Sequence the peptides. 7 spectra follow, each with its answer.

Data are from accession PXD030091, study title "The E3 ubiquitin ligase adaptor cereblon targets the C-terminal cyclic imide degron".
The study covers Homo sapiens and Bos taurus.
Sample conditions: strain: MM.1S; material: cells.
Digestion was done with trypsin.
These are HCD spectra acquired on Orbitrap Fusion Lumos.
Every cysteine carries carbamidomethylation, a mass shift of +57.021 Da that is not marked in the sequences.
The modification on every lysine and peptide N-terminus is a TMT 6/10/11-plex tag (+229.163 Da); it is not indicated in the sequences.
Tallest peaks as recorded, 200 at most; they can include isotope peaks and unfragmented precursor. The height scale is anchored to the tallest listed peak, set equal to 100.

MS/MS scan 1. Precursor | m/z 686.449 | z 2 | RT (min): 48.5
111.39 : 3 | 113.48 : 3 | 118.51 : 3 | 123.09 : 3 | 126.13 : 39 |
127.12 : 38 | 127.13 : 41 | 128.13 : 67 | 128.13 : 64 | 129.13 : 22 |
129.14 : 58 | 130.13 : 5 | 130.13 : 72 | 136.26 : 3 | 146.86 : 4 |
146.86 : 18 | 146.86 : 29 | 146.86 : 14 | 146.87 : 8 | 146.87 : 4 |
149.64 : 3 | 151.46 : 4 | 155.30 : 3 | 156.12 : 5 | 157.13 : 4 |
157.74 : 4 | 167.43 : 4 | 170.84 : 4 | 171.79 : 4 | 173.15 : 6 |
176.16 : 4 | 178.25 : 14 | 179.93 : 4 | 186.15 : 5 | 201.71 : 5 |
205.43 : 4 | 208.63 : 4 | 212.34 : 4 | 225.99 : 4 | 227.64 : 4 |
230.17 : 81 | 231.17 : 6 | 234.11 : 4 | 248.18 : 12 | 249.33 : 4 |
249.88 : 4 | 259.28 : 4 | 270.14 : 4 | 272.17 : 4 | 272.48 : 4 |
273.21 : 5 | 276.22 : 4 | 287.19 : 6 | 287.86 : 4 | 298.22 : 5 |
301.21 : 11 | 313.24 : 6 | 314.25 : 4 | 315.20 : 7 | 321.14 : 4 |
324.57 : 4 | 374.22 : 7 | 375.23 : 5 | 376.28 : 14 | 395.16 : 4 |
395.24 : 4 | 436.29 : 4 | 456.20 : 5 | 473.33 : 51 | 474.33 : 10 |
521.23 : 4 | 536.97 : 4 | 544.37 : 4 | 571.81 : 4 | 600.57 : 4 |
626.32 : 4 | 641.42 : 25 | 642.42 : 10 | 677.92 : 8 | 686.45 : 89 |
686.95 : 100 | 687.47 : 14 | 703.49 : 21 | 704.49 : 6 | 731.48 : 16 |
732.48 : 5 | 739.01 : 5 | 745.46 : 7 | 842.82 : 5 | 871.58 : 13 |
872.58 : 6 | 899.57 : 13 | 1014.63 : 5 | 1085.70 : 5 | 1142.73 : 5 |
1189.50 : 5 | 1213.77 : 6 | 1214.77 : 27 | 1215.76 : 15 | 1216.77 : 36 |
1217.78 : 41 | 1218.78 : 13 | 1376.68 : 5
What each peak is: 686.95 is precursor++ 13C | 686.45 is precursor++ | 230.17 is tag ion | 130.13 is reporter ion | 128.13 is reporter ion | 128.13 is reporter ion | 129.14 is reporter ion | 473.33 is y2+ | 127.13 is reporter ion | 126.13 is reporter ion | 127.12 is reporter ion | 641.42 is y4+ | 129.13 is reporter ion | 703.49 is a3+ | 731.48 is b3+ | 376.28 is y1+ | 871.58 is a5+ | 899.57 is b5+ | 642.42 is y4+ 13C | 474.33 is y2+ 13C | 374.22 is b2+ | 872.58 is a5+ 13C | 704.49 is a3+ 13C | 287.19 is b1+ | 231.17 is tag ion 13C | 732.48 is b3+ 13C | 1085.70 is y6+ | 130.13 is reporter ion | 544.37 is y3+
Interpretation: GSKPAPK
Assignment confidence: almost certain, 99%
Matched intensity: 63%
Stretches of unproven order: none

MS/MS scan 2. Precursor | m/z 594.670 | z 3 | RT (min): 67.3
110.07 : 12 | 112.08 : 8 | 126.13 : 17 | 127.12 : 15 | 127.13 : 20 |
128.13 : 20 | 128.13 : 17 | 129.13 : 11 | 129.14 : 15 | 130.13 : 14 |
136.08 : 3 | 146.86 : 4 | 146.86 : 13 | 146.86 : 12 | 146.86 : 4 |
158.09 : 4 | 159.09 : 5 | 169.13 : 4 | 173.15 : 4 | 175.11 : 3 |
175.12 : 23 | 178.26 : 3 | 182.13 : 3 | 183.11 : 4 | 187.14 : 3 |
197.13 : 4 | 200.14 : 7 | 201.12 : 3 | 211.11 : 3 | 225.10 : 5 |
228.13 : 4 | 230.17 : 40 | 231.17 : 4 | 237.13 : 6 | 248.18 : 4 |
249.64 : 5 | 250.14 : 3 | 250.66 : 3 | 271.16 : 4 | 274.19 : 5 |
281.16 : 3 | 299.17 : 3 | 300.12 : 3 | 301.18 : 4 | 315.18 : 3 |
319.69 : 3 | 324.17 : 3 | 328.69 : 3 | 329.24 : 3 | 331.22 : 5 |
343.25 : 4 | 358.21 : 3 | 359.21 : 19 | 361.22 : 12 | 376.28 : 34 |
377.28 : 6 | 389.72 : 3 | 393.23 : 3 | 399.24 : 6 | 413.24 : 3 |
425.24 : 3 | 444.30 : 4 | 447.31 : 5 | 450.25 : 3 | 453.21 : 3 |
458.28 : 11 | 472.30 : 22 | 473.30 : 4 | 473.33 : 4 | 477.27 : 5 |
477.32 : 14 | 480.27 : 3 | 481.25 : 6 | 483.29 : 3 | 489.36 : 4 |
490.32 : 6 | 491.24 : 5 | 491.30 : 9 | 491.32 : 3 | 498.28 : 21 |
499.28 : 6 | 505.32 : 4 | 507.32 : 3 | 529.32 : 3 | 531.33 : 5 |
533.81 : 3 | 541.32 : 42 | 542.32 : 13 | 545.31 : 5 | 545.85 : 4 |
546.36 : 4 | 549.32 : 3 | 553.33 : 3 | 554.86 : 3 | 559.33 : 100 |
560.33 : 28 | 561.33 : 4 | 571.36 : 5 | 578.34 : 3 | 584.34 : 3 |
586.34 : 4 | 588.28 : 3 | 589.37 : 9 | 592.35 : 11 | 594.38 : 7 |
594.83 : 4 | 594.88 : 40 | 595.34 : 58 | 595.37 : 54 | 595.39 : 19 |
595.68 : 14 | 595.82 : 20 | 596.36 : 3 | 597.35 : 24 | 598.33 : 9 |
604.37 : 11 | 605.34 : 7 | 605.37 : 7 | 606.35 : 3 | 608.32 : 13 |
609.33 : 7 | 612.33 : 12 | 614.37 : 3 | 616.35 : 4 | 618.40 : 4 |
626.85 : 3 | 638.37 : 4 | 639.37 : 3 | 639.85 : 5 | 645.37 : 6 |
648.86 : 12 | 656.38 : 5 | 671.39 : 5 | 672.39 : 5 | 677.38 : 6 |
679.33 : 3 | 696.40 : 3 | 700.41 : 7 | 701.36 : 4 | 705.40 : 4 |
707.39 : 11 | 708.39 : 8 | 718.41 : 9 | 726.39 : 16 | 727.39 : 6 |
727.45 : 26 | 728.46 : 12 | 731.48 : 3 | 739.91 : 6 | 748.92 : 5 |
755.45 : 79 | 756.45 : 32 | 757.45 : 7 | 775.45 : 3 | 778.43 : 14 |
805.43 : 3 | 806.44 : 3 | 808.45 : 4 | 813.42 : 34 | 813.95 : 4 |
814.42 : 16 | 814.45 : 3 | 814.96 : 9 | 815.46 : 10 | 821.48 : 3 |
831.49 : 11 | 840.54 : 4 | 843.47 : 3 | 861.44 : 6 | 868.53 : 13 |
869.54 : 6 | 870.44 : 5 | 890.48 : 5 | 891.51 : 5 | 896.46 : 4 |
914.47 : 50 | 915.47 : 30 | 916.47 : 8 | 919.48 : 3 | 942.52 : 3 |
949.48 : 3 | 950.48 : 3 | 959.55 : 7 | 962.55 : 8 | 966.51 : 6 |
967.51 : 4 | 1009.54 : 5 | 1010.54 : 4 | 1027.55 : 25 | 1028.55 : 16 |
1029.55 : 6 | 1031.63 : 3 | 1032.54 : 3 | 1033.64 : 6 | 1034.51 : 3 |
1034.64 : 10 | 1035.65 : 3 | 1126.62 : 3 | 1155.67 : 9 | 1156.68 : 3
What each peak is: 559.33 is b3+ | 755.45 is b5+ | 914.47 is y8+ | 541.32 is b3-H2O+ | 230.17 is tag ion | 813.42 is y7+ | 756.45 is b5+ 13C | 915.47 is y8+ 13C | 560.33 is b3+ 13C | 727.45 is a5+ | 1027.55 is y9+ | 597.35 is y5+ | 175.12 is y1+ | 472.30 is b2+ | 498.28 is y4+ | 127.13 is reporter ion | 128.13 is reporter ion | 359.21 is b1+ | 126.13 is reporter ion | 128.13 is reporter ion | 1028.55 is y9+ 13C | 814.42 is y7+ 13C | 726.39 is y6+ | 129.14 is reporter ion | 127.12 is reporter ion | 130.13 is reporter ion | 868.53 is b6+ | 542.32 is b3-H2O+ 13C | 361.22 is y3+ | 728.46 is a5+ 13C | 110.07 is immonium H | 129.13 is reporter ion | 916.47 is y8+ 13C2 | 757.45 is b5+ 13C2 | 481.25 is y4-NH3+ | 499.28 is y4+ 13C | 237.13 is internal-VH | 1029.55 is y9+ 13C2 | 869.54 is b6+ 13C | 727.39 is y6+ 13C | 656.38 is b4+ | 249.64 is y4++ | 225.10 is internal-HS | 1009.54 is y9-H2O+ | 274.19 is y2+ | 531.33 is a3+ | 891.51 is precursor++ | 331.22 is a1+ | 197.13 is internal-PV | 444.30 is a2+ | 158.09 is y1-NH3+ | 183.11 is internal-LS-H2O | 473.30 is b2+ 13C | 231.17 is tag ion 13C | 638.37 is b4-H2O+ | 896.46 is y8-H2O+ | 561.33 is b3+ 13C2 | 1010.54 is y9-H2O+ 13C | 840.54 is a6+ | 169.13 is internal-PV-CO | 453.21 is internal-SEVH | 324.17 is internal-VHS | 201.12 is internal-LS | 480.27 is y4-H2O+ | 1126.62 is y10+ | 639.37 is b4-H2O+ 13C | 250.14 is y4++ 13C
Interpretation: ELSPVLTSEVHSVR
Assignment confidence: almost certain, 99%
Matched intensity: 53%
Stretches of unproven order: none

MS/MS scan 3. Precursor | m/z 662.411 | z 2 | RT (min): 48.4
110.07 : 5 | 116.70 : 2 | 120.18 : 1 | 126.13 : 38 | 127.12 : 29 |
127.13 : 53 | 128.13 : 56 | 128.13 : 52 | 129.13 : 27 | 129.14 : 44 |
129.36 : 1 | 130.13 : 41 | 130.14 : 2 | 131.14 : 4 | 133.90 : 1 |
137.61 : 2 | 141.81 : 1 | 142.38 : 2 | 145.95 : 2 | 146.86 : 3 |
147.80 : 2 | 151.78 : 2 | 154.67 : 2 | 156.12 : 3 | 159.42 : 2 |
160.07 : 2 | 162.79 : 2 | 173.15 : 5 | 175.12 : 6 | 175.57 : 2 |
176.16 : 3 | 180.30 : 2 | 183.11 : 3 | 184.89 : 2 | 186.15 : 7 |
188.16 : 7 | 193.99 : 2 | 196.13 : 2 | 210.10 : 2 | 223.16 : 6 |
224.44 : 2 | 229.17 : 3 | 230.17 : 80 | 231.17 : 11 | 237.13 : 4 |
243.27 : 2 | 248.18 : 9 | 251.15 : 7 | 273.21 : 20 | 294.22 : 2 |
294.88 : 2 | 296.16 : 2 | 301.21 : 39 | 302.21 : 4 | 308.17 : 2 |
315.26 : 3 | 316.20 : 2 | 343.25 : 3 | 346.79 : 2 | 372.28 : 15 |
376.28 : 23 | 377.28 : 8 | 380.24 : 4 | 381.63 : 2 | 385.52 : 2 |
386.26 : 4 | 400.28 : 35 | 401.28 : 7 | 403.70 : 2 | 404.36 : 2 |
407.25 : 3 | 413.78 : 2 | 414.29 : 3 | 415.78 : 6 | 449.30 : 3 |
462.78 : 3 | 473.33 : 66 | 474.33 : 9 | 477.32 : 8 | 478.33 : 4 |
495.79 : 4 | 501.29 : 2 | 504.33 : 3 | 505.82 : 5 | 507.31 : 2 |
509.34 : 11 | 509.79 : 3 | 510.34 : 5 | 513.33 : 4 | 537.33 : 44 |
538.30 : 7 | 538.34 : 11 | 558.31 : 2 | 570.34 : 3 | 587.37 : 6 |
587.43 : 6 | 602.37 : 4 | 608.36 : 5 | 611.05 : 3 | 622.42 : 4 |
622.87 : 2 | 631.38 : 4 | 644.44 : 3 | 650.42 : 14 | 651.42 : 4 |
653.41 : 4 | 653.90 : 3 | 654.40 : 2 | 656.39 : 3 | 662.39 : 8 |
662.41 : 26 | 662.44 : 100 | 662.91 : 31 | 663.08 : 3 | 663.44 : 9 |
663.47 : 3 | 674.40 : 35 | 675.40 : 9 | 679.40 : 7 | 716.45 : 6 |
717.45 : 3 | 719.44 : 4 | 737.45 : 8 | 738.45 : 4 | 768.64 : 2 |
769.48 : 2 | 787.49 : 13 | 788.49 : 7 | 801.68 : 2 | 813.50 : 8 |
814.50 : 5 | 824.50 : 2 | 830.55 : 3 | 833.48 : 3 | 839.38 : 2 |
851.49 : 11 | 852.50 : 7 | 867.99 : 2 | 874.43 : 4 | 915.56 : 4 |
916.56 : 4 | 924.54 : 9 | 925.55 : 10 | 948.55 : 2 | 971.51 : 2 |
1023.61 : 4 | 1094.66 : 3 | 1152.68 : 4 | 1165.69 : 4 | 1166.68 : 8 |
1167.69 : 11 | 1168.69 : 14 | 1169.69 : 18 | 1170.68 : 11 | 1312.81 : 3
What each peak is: 230.17 is tag ion | 473.33 is y2+ | 128.13 is reporter ion | 127.13 is reporter ion | 128.13 is reporter ion | 537.33 is b3+ | 129.14 is reporter ion | 130.13 is reporter ion | 301.21 is b1+ | 126.13 is reporter ion | 400.28 is b2+ | 674.40 is y4+ | 662.91 is precursor++ 13C | 127.12 is reporter ion | 129.13 is reporter ion | 662.41 is precursor++ | 376.28 is y1+ | 273.21 is a1+ | 372.28 is a2+ | 650.42 is b4+ | 787.49 is y5+ | 509.34 is a3+ | 538.34 is b3+ 13C | 851.49 is b6+ | 231.17 is tag ion 13C | 925.55 is y6+ 13C | 675.40 is y4+ 13C | 474.33 is y2+ 13C | 924.54 is y6+ | 737.45 is b5+ | 377.28 is y1+ 13C | 788.49 is y5+ 13C | 852.50 is b6+ 13C | 401.28 is b2+ 13C | 251.15 is internal-HI | 587.37 is y3+ | 223.16 is internal-HI-CO | 510.34 is a3+ 13C | 110.07 is immonium H | 653.41 is precursor-H2O++ | 302.21 is b1+ 13C | 237.13 is internal-VH | 738.45 is b5+ 13C | 622.42 is a4+ | 131.14 is reporter ion | 651.42 is b4+ 13C | 1023.61 is y7+ | 719.44 is b5-H2O+ | 570.34 is y3-NH3+ | 462.78 is y6++ | 833.48 is b6-H2O+ | 656.39 is y4-H2O+ | 653.90 is precursor-H2O++ 13C | 654.40 is precursor-H2O++ 13C2 | 130.14 is reporter ion | 769.48 is y5-H2O+ | 948.55 is b7+
Interpretation: AVHISNPK
Assignment confidence: almost certain, 99%
Matched intensity: 68%
Stretches of unproven order: none

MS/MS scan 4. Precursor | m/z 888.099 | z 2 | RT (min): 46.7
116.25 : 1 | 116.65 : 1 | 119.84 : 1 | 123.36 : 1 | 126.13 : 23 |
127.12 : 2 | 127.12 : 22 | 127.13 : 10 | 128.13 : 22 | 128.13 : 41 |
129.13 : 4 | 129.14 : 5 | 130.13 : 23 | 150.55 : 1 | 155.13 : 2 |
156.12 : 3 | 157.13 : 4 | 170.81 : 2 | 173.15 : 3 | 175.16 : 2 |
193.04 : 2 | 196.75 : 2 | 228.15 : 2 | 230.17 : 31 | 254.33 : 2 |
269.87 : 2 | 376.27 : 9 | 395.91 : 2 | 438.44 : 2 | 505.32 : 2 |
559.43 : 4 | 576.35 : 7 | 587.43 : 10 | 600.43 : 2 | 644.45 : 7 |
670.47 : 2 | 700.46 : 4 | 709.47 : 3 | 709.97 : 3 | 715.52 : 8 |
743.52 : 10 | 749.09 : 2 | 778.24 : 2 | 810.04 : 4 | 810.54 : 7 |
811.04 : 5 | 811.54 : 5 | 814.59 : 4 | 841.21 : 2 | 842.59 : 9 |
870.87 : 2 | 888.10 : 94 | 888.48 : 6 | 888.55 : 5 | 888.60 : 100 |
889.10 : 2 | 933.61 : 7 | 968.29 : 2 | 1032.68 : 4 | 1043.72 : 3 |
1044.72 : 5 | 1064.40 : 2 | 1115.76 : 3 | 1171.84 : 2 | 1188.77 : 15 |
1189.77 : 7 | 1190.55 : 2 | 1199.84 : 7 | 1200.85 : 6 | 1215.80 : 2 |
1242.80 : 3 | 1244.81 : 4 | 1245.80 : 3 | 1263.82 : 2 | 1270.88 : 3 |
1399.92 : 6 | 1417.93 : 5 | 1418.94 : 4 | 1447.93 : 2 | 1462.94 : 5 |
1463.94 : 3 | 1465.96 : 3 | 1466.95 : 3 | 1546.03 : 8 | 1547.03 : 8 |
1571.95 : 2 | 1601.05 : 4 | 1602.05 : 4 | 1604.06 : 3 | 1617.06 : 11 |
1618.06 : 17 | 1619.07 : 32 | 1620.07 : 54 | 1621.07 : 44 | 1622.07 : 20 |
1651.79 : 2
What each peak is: 888.60 is precursor++ 13C | 888.10 is precursor++ | 128.13 is reporter ion | 230.17 is tag ion | 126.13 is reporter ion | 130.13 is reporter ion | 127.12 is reporter ion | 128.13 is reporter ion | 1188.77 is y7+ | 587.43 is b1+ | 743.52 is b3+ | 127.13 is reporter ion | 376.27 is y1+ | 842.59 is b4+ | 715.52 is a3+ | 933.61 is y4+ | 1189.77 is y7+ 13C | 644.45 is b2+ | 576.35 is y3+ | 1199.84 is b5+ | 1200.85 is b5+ 13C | 1399.92 is b7+ | 129.14 is reporter ion | 1032.68 is y5+ | 129.13 is reporter ion | 814.59 is a4+ | 559.43 is a1+ | 700.46 is b7++ | 1270.88 is b6+ | 600.43 is b5++ | 889.10 is precursor++ 13C2 | 505.32 is y2+ | 1171.84 is a5+ | 127.12 is reporter ion
Interpretation: KGVVKAEK
Assignment confidence: almost certain, 99%
Matched intensity: 59%
Stretches of unproven order: none

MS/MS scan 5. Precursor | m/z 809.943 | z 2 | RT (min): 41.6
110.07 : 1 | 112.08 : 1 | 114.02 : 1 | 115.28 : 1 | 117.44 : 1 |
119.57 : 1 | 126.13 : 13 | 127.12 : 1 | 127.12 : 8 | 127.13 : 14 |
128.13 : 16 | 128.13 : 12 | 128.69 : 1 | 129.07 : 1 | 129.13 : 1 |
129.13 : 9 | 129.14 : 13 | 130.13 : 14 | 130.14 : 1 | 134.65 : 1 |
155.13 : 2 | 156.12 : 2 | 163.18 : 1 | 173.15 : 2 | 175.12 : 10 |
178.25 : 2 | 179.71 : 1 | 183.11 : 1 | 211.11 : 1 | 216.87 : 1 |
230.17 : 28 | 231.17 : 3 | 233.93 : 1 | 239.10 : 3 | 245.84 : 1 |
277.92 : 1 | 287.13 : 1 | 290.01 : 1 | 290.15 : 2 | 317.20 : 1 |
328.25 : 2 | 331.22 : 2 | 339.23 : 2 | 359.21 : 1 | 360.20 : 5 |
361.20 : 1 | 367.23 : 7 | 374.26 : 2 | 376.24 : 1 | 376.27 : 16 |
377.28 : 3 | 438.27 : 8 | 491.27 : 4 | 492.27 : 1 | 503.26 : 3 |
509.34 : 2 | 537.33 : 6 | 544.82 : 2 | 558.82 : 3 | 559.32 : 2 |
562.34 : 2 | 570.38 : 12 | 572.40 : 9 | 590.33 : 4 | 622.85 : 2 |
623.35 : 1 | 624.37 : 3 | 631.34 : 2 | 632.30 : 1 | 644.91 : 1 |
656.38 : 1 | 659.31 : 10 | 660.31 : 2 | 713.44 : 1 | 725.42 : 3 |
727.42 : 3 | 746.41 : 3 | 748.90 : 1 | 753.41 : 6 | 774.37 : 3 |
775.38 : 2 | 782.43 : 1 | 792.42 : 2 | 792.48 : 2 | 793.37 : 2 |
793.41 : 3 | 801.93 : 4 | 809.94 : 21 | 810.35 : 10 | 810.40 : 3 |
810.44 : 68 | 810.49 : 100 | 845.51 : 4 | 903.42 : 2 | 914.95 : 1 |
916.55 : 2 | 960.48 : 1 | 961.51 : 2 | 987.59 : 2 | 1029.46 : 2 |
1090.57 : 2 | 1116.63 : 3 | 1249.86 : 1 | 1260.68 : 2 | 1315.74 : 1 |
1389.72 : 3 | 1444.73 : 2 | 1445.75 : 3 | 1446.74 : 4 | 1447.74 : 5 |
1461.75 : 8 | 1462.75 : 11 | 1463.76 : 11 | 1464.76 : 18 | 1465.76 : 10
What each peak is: 230.17 is tag ion | 809.94 is precursor++ | 128.13 is reporter ion | 127.13 is reporter ion | 130.13 is reporter ion | 126.13 is reporter ion | 129.14 is reporter ion | 128.13 is reporter ion | 175.12 is y1+ | 129.13 is reporter ion | 127.12 is reporter ion | 845.51 is b3+ | 231.17 is tag ion 13C | 774.37 is y7+ | 503.26 is y4+ | 1116.63 is b6+ | 558.82 is b6++ | 1260.68 is y9+ | 916.55 is b4+ | 775.38 is y7+ 13C | 559.32 is b6++ 13C | 331.22 is a1+ | 987.59 is b5+ | 622.85 is b7++ | 903.42 is y8+ | 1315.74 is b8+ | 632.30 is y5+ | 359.21 is b1+ | 623.35 is b7++ 13C | 130.14 is reporter ion | 287.13 is y2-NH3+ | 127.12 is reporter ion | 129.13 is reporter ion
Interpretation: EKEAAEQAER
Assignment confidence: highly likely, 90%
Matched intensity: 31%
Stretches of unproven order: none

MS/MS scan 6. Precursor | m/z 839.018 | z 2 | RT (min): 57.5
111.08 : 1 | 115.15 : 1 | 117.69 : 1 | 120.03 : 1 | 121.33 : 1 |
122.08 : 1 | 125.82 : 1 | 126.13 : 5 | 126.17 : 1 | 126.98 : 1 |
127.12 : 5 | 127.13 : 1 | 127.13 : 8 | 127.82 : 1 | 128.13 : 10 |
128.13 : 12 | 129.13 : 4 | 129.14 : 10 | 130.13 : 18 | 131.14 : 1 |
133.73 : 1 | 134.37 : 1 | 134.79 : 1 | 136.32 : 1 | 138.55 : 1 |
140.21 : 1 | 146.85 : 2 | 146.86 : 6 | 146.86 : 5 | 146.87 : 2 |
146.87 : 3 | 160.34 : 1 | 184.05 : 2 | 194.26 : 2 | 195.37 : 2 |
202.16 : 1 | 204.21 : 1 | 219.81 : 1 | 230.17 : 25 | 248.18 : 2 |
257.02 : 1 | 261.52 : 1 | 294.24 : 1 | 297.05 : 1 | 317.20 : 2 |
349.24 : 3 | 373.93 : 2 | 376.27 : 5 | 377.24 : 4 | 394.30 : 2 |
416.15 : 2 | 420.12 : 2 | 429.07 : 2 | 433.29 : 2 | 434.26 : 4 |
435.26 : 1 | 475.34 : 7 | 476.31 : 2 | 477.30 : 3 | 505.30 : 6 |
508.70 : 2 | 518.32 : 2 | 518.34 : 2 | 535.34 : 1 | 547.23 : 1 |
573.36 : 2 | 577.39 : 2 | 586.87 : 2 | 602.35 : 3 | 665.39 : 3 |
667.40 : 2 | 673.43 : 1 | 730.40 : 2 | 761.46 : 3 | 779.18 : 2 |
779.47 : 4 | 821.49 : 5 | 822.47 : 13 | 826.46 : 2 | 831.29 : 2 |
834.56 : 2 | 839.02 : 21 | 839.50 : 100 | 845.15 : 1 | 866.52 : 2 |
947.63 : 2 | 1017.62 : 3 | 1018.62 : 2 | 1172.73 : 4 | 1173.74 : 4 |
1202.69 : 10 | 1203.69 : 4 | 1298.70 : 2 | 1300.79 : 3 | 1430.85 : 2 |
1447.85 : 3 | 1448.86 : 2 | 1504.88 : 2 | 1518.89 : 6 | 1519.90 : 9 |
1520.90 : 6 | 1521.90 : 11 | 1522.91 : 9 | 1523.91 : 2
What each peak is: 230.17 is tag ion | 839.02 is precursor++ | 130.13 is reporter ion | 128.13 is reporter ion | 128.13 is reporter ion | 1202.69 is b7+ | 129.14 is reporter ion | 127.13 is reporter ion | 475.34 is y2+ | 505.30 is b3+ | 127.12 is reporter ion | 126.13 is reporter ion | 376.27 is y1+ | 129.13 is reporter ion | 1173.74 is y6+ 13C | 1172.73 is y6+ | 377.24 is b1+ | 434.26 is b2+ | 1203.69 is b7+ 13C | 602.35 is b4+ | 1300.79 is y8+ | 349.24 is a1+ | 477.30 is a3+ | 947.63 is y4+ | 586.87 is y6++ | 730.40 is b5+ | 435.26 is b2+ 13C | 127.13 is reporter ion | 131.14 is reporter ion
Interpretation: FGAPQKDVK
Assignment confidence: almost certain, 99%
Matched intensity: 40%
From protein: Trifunctional enzyme subunit alpha, mitochondrial (HADHA, P40939)
Species: Homo sapiens
Stretches of unproven order: K6-D7

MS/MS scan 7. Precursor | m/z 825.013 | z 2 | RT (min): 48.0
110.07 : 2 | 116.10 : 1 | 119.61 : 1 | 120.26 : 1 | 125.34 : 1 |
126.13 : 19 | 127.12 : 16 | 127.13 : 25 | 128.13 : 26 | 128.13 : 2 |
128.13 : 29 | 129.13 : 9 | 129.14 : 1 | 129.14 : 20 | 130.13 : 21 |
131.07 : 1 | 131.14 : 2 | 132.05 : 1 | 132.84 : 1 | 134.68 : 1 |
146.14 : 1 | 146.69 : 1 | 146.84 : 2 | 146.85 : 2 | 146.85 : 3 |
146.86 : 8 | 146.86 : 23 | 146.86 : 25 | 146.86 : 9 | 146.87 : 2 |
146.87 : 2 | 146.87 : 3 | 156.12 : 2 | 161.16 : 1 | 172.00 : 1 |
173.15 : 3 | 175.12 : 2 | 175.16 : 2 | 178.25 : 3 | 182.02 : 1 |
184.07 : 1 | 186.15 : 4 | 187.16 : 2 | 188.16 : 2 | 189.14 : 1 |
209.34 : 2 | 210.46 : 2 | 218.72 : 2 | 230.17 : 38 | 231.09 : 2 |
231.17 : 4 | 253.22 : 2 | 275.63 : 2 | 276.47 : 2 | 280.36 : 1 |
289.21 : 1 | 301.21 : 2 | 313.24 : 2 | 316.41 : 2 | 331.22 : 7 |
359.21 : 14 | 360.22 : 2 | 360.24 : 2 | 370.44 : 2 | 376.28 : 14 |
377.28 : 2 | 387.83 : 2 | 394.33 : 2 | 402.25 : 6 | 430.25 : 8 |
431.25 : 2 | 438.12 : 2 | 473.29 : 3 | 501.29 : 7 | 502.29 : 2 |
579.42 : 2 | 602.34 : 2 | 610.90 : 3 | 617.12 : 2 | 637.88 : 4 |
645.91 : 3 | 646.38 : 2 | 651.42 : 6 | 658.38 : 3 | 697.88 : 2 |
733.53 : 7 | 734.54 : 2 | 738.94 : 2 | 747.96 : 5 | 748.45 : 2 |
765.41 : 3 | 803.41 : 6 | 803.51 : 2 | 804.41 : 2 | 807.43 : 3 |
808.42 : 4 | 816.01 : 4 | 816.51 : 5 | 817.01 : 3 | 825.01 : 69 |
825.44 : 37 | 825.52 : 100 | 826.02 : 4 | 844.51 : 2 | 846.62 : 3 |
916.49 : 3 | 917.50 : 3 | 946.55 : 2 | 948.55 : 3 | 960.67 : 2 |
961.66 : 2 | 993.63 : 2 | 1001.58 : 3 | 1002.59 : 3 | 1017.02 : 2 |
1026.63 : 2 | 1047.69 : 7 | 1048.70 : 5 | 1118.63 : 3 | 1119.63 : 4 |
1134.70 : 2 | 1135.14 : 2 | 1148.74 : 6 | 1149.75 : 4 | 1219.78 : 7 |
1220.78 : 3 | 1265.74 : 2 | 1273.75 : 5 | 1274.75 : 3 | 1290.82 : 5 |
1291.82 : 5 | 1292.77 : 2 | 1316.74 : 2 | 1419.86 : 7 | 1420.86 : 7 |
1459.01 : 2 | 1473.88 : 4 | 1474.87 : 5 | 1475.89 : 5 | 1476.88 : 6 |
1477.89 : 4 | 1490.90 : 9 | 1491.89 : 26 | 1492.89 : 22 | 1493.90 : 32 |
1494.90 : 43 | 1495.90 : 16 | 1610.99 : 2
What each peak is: 825.52 is precursor++ 13C | 825.01 is precursor++ | 230.17 is tag ion | 128.13 is reporter ion | 128.13 is reporter ion | 127.13 is reporter ion | 130.13 is reporter ion | 129.14 is reporter ion | 126.13 is reporter ion | 127.12 is reporter ion | 359.21 is b1+ | 376.28 is y1+ | 129.13 is reporter ion | 430.25 is b2+ | 501.29 is b3+ | 1047.69 is y5+ | 1219.78 is y7+ | 331.22 is a1+ | 733.53 is y2+ | 402.25 is a2+ | 803.41 is b6+ | 1148.74 is y6+ | 816.51 is precursor-NH3++ | 1290.82 is y8+ | 1048.70 is y5+ 13C | 1273.75 is b8+ | 1291.82 is y8+ 13C | 816.01 is precursor-H2O++ | 826.02 is precursor++ 13C2 | 1149.75 is y6+ 13C | 231.17 is tag ion 13C | 1274.75 is b8+ 13C | 817.01 is precursor-NH3++ 13C | 846.62 is y3+ | 1220.78 is y7+ 13C | 917.50 is b7+ 13C | 916.49 is b7+ | 645.91 is y8++ | 473.29 is a3+ | 734.54 is y2+ 13C | 131.14 is reporter ion | 960.67 is y4+ | 602.34 is b4+ | 377.28 is y1+ 13C | 128.13 is reporter ion | 961.66 is y4+ 13C | 804.41 is b6+ 13C | 360.22 is b1+ 13C | 502.29 is b3+ 13C | 431.25 is b2+ 13C | 129.14 is reporter ion
Interpretation: EAATSNLKK
Assignment confidence: almost certain, 99%
Matched intensity: 55%
Stretches of unproven order: none